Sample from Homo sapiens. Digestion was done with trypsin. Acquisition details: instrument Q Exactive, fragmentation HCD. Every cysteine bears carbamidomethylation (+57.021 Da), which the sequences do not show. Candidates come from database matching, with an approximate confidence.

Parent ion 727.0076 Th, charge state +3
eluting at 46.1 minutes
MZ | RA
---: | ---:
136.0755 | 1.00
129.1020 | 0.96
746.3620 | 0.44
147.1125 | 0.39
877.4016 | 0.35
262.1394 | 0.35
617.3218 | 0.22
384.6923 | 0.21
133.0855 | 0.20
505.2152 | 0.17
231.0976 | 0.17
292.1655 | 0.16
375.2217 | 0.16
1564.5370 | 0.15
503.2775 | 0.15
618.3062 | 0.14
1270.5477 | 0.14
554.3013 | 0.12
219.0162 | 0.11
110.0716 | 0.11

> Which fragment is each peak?
147.1125 is y1 +K, 262.1394 is y2 +D, 375.2217 is y3 +L, 503.2775 is y5 +GA, 617.3218 is y6 +N, 746.3620 is y7 +E, 877.4016 is y8 +M, 1270.5477 is y11 +TEY, 292.1655 is b2 +YK, 129.1020 is y1-H2O, 231.0976 is int. TE, 505.2152 is int. PM[+15.9949]M[+15.9949]I, 136.0755 is imm Y

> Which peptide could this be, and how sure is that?
#1 YKPM[+15.9949]M[+15.9949]IITEYMENGALDK 99%

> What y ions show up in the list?
y1, y2, y3, y5, y6, y7, y8 and y11.

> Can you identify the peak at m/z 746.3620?
m/z 746.3620 is y7: the last 7 residues (ENGALDK), charge 1+.